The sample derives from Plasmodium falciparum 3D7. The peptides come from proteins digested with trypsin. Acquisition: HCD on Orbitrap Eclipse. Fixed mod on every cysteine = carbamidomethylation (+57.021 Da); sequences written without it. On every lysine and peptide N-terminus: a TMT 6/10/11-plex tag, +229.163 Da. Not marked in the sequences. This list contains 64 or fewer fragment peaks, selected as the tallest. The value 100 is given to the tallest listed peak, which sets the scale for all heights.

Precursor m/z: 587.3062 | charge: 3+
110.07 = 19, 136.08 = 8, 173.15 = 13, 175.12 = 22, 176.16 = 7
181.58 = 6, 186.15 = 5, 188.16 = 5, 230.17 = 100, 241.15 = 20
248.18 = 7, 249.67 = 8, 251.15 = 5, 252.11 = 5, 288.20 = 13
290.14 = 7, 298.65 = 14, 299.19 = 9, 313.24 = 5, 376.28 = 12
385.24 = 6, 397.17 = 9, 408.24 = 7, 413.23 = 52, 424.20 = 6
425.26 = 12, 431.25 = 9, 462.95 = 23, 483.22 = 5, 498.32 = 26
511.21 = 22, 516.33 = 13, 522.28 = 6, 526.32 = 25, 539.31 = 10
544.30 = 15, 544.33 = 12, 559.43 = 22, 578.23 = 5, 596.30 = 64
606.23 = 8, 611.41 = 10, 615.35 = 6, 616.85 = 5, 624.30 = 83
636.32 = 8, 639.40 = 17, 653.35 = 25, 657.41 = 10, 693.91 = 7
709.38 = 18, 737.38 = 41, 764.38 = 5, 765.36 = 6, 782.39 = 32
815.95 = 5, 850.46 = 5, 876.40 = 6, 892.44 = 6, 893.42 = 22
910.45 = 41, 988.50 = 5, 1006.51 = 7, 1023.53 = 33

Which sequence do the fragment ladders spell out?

With a charge of 3+, the precursor at m/z 587.3062 amounts to 1758.897 Da as a neutral molecule.

y series read C-terminus first; origin at water plus a proton (19.018):
y1 175.12: +156.10 = R
y2 288.20: +113.08 = L/I
y3 425.26: +137.06 = H
y4 539.31: +114.05 = N
y5 653.35: +114.04 = N
y6 782.39: +129.04 = E
y7 910.45: +128.06 = Q
y8 1023.53: +113.08 = L/I
Going from the last y ion to the whole peptide (MH+): 736.37 = an open gap

b ladder, read from the N-terminal end, beginning with a proton (1.007):
b1 397.17: +396.16 = S(+79.97) with the terminal +229.16
b2 511.21: +114.04 = N
b3 624.30: +113.09 = L/I
b4 737.38: +113.08 = L/I
b5 850.46: +113.08 = L/I

We match the spectrum to S[Phospho]NIIIQENNHIR, calculated mass 1758.898 Da. The masses do not tell L from I, so that choice is not read from the ladders.

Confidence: 99%
Peak assignments: 110.07 is imm. H, 175.12 is y1, 230.17 is whole tag, 251.15 is int HI, 252.11 is int NH, 288.20 is y2, 397.17 is b1, 408.24 is y3-NH3, 413.23 is b2-H3PO4, 425.26 is y3, 483.22 is a2, 511.21 is b2, 522.28 is y4-NH3, 526.32 is b3-H3PO4, 539.31 is y4, 596.30 is a3, 624.30 is b3, 636.32 is y5-NH3, 639.40 is b4-H3PO4, 653.35 is y5, 709.38 is a4, 737.38 is b4, 764.38 is y6-H2O, 765.36 is y6-NH3, 782.39 is y6, 850.46 is b5, 892.44 is y7-H2O, 893.42 is y7-NH3, 910.45 is y7, 1006.51 is y8-NH3, 1023.53 is y8